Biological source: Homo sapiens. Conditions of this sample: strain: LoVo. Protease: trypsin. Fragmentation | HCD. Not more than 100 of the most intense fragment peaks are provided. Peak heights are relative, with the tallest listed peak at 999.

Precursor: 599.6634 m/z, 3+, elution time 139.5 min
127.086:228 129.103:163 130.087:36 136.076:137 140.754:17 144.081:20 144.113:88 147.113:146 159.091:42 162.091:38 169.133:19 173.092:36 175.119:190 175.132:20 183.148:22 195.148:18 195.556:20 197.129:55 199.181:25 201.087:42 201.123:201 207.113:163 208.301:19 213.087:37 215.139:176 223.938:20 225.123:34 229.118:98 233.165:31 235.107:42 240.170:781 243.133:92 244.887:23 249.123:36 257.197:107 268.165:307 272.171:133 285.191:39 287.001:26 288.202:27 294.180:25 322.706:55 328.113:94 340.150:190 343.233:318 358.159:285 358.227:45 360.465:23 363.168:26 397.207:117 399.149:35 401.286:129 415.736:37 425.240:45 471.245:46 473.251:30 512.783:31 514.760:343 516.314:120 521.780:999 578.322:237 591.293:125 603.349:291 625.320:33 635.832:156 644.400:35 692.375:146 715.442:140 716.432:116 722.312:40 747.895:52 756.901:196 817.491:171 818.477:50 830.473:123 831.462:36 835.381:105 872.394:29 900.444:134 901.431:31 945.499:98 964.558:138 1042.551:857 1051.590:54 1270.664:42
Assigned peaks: 175.12 y1 +R, 288.20 y2 +I, 401.29 y3 +L, 516.31 y4 +D, 644.40 y5 +K, 322.71 y5^2, 715.44 y6 +A, 358.23 y6^2, 830.47 y7 +D, 415.74 y7^2, 945.50 y8 +D, 473.25 y8^2, 1042.55 y9 +P, 521.78 y9^2, 578.32 y10^2 +I, 1270.66 y11 +D, 635.83 y11^2, 692.38 y12^2 +L, 756.90 y13^2 +E, 285.19 b2 +(carb)-KL, 747.90 y13-H2O^2, 268.17 b2-NH3, 397.21 b3-NH3, 625.32 b5-NH3, 144.11 a1, 257.20 a2, 201.12 int(LD-CO), 213.09 int(PD), 215.14 int(LE-CO), 225.12 int(LE-H2O), 229.12 int(LD), 243.13 int(LE), 328.11 int(PDD), 340.15 int(ELD-H2O), 358.16 int(ELD), 399.15 int(PDDA), 471.25 int(LELD)
Match: (carb)-KLELDIPDDAKDLIR (high)
Elemental formula: C78H133N21O27; Precursor error: +0.2 ppm; Intensity explained: 56%; Bonds covered: 13 of 14; Source protein: Disks large-associated protein 5 (DLGAP5, Q15398); Organism: Homo sapiens; Precursor neutral mass: 1795.968 Da